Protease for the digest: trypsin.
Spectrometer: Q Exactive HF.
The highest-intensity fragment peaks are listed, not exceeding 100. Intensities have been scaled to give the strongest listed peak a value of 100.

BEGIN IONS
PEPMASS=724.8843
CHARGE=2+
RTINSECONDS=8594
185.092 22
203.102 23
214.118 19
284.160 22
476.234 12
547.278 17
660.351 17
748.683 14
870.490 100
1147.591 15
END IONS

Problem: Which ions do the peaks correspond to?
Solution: 476.23: y4, 547.28: y5, 660.35: y6, 870.49: y8, 1147.59: y10, 203.10: b2, 185.09: b2-H2O, 284.16: b3-H2O, 214.12: int VN

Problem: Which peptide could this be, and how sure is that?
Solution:
* TTVNYPILADVDK [0.99]

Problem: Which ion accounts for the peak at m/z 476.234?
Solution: That peak, m/z 476.234, is y4: the last 4 residues (DVDK), charge 1+.